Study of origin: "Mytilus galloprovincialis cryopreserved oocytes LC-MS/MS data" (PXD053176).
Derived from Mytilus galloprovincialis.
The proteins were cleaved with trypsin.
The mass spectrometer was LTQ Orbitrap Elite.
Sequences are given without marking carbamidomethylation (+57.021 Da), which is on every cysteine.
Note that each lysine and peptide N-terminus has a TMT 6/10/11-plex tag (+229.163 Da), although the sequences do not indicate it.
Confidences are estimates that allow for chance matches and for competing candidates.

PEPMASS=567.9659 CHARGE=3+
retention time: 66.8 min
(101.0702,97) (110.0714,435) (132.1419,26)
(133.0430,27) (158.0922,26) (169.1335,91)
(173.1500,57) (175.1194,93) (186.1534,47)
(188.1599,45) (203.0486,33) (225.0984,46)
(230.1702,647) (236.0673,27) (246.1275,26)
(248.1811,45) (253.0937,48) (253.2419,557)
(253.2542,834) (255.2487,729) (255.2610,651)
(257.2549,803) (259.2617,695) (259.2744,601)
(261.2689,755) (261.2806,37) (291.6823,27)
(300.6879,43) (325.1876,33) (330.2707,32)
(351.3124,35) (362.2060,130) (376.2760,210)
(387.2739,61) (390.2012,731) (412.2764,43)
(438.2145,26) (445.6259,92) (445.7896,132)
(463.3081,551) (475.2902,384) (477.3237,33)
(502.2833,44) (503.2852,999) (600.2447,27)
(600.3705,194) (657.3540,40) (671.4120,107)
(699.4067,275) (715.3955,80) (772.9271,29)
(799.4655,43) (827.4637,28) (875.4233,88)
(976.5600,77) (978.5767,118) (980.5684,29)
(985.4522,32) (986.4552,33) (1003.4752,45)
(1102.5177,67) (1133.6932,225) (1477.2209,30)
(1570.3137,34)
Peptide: CIPVQCDHSK
Match probability: 99%
Formula: C66[13C]8H122N18[15N]2O21S2; Calculated monoisotopic mass: 1700.8744 Da; Error: +0.9 ppm; Matched intensity: 42%; Precursor neutral mass: 1700.876 Da; Stretches of unproven order: P3-V4
Fragment assignments:
b2 503.2852
b1 390.2012
whole tag 230.1702
y2 463.3081
H immonium 110.0714
a2 475.2902
b4 699.4067
y1 376.2760
y3 600.3705
a1 362.2060
a4 671.4120
Q immonium 101.0702
y5 875.4233
y4 715.3955
b7 1102.5177
y6 1003.4752
y3++ 300.6879
a5 799.4655
y6-NH3 986.4552
internal PVQ 325.1876
b5 827.4637
C(cam) immonium 133.0430
y3-H2O++ 291.6823
internal PVQCD 600.2447
y5++ 438.2145